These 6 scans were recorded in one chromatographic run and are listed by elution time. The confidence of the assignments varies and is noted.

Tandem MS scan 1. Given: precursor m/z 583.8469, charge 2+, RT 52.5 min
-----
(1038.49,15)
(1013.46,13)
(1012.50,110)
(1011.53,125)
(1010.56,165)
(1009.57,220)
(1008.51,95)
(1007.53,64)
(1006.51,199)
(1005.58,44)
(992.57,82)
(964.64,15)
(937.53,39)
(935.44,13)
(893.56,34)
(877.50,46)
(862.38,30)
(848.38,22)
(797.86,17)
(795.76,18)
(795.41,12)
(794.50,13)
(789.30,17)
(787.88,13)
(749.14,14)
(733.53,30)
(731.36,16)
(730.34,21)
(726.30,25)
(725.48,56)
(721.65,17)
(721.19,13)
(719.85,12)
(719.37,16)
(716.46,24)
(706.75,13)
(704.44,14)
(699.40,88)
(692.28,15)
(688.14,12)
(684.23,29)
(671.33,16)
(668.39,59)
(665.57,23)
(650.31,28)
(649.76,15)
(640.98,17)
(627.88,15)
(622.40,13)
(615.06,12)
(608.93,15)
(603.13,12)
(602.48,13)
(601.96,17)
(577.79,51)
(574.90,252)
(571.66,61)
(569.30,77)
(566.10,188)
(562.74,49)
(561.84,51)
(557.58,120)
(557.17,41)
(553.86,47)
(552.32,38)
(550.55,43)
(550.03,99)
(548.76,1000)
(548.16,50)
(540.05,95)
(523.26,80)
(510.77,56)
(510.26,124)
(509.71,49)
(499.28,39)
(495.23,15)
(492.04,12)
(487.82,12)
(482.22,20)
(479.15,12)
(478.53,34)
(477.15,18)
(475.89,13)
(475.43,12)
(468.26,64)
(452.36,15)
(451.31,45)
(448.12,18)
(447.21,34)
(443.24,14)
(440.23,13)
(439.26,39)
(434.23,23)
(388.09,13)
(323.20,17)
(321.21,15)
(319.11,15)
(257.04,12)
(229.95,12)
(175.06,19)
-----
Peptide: [TMTpro]-YTVGPAVR
Match confidence: 70%
Annotation: {"468.26": "b1", "482.22": "y5-NH3", "499.28": "y5", "569.30": "b2", "574.90": "parent-H2O++", "650.31": "b3-H2O", "668.39": "b3", "699.40": "y7", "725.48": "b4", "726.30": "b4 iso1", "893.56": "b6", "992.57": "b7"}

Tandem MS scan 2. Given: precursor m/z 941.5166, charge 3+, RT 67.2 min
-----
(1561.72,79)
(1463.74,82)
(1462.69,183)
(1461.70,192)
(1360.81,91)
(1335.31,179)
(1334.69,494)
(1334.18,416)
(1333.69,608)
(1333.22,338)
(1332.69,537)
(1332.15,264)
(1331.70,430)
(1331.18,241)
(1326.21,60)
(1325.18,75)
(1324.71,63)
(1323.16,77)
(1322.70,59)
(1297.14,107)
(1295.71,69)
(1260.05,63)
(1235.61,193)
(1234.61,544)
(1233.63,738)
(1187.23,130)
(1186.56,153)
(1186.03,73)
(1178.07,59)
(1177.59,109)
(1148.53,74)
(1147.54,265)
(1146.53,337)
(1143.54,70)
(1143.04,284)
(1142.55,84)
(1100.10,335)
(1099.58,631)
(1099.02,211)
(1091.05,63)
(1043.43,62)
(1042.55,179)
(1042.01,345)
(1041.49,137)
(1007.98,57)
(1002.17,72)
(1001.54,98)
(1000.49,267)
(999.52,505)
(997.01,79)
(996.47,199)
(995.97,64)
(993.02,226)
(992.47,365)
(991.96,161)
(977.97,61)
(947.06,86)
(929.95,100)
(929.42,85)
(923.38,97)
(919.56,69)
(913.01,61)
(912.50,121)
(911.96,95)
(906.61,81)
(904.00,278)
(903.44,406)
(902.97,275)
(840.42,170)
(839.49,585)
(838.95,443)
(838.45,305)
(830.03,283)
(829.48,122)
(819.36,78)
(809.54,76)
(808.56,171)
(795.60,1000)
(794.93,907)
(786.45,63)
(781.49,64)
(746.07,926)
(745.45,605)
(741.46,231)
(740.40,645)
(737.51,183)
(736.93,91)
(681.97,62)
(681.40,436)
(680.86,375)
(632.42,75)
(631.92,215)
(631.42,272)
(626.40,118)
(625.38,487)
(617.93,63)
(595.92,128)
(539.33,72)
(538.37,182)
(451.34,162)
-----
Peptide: no confident match

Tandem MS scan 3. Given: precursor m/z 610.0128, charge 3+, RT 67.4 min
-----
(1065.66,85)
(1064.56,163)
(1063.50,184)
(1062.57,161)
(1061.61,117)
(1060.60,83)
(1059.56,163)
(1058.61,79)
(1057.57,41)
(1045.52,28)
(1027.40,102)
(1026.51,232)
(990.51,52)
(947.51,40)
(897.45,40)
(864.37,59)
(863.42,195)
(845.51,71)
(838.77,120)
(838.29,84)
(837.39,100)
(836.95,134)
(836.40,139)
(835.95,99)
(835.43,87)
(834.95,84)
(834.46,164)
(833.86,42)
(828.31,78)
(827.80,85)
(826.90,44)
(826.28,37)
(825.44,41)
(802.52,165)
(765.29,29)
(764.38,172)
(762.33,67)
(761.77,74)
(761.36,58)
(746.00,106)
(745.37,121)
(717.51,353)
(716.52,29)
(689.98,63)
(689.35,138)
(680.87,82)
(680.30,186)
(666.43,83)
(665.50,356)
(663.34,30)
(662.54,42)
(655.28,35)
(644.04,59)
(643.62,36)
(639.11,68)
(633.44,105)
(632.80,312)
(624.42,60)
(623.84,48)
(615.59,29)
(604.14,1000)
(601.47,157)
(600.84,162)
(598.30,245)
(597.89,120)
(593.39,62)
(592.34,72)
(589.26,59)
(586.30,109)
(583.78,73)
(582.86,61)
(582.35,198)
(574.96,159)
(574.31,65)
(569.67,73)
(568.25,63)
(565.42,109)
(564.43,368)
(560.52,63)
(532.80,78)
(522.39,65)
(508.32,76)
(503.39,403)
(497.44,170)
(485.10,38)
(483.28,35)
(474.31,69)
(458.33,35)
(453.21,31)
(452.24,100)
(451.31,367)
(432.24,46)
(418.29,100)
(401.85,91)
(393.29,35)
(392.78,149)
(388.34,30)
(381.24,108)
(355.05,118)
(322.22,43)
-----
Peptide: [TMTpro]-AEEMAARTVNK[TMTpro]
Match confidence: 50%
Annotation: {"451.31": "y1", "452.24": "y1 iso1", "598.30": "y8++", "604.14": "parent-H2O+++", "632.80": "b9++", "662.54": "y9++", "689.35": "b10++", "836.40": "b5", "1063.50": "b7 or y7"}

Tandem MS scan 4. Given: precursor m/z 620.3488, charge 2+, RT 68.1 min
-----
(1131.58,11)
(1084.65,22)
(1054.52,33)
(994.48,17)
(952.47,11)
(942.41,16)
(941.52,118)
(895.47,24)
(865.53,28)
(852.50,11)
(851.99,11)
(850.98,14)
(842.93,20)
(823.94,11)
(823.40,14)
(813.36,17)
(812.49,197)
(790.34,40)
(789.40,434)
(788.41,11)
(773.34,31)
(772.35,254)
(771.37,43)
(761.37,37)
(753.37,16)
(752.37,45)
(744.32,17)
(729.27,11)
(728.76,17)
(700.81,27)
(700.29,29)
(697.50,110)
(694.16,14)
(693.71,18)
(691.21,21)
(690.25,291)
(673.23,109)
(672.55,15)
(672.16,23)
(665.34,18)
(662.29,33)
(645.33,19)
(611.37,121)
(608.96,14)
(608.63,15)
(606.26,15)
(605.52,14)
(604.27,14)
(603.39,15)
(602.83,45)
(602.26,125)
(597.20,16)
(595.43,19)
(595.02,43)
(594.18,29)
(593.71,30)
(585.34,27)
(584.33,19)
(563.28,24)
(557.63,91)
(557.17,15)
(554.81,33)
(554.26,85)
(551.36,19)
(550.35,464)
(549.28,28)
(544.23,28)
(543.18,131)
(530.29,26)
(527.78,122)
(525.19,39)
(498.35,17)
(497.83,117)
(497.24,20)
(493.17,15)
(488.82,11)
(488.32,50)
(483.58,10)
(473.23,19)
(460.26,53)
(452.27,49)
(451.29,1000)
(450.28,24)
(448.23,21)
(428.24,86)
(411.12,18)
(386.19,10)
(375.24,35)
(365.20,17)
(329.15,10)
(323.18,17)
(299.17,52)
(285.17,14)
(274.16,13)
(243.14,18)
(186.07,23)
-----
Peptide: not identified

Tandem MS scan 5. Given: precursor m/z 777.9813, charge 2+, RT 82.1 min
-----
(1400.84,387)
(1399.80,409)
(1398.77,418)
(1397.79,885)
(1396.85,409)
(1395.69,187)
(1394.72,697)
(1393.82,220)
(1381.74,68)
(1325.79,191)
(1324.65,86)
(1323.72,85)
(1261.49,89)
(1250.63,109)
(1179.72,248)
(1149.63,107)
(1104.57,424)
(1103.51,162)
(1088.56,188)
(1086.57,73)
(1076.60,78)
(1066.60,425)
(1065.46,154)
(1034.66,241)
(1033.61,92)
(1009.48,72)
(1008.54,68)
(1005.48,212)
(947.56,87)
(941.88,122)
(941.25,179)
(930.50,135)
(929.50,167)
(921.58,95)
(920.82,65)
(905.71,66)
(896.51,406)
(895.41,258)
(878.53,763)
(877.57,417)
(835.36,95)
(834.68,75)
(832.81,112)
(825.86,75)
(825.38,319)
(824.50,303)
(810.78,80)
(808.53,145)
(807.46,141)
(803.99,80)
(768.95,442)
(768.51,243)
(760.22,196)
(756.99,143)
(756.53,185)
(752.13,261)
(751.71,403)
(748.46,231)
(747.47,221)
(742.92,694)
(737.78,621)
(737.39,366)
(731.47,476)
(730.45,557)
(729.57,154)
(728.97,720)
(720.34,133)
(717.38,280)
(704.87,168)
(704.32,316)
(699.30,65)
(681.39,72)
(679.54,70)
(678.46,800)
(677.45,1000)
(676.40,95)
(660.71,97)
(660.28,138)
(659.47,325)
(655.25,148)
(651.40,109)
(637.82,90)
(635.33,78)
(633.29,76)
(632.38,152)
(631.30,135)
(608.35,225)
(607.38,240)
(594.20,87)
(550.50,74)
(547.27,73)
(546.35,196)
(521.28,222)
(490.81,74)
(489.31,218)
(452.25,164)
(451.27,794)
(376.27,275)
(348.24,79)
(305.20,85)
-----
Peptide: [TMTpro]-ALGIAFPEK[TMTpro] with an M+1 precursor
Match confidence: 90%
Annotation: {"348.24": "a1", "376.27": "b1", "451.27": "y1", "452.25": "y1 iso1", "489.31": "b2", "546.35": "b3", "547.27": "b3 iso1", "659.47": "b4", "660.28": "b4 iso1", "677.45": "y3", "730.45": "b5", "768.95": "parent-H2O++", "807.46": "y4-NH3", "824.50": "y4", "877.57": "b6", "895.41": "y5", "1008.54": "y6"}

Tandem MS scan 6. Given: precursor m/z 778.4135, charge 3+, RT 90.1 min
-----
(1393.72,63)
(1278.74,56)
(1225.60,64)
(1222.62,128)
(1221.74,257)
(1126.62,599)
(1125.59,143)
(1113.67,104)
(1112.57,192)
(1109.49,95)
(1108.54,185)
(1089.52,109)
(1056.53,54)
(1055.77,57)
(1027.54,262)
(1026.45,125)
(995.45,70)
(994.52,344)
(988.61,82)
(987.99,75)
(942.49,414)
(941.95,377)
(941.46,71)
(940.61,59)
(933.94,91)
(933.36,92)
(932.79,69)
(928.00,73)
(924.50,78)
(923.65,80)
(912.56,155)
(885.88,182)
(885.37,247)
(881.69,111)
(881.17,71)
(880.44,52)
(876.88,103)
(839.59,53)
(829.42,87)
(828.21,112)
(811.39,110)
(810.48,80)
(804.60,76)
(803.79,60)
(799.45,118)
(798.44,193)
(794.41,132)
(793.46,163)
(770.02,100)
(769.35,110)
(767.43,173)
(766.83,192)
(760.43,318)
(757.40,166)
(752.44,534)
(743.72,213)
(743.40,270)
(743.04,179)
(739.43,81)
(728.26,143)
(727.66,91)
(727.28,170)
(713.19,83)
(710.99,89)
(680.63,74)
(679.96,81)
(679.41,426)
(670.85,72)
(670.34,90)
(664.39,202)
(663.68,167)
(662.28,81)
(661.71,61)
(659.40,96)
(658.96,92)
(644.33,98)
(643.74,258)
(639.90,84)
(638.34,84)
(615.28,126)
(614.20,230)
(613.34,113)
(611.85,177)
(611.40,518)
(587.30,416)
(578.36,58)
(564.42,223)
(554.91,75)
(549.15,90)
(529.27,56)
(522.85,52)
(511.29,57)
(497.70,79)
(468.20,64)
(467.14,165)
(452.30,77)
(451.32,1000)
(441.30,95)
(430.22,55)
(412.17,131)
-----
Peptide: [TMTpro]-EGFEGGINLGNFNDIK[TMTpro] with an M+1 precursor
Match confidence: 90%
Annotation: {"451.32": "y1", "452.30": "y1 iso1", "554.91": "b8++", "564.42": "y2", "611.40": "b9++", "613.34": "y8++", "638.34": "b3", "639.90": "b10++", "670.34": "y9++", "679.41": "y3", "739.43": "a4", "767.43": "b4", "793.46": "y4", "940.61": "y5", "941.95": "b15++", "994.52": "b7", "995.45": "b7 iso1", "1108.54": "b8", "1109.49": "b8 iso1", "1221.74": "b9", "1222.62": "b9 iso1", "1278.74": "b10"}

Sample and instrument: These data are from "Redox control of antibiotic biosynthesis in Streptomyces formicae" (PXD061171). This sample is of Streptomyces formicae origin. Conditions of this sample: material: whole-cell biomass; medium: SFM agar; time: 5 days growth. The protease used was trypsin. Instrument: Orbitrap Eclipse, CID. Low-resolution MS/MS; allow 0.5 m/z on fragment masses.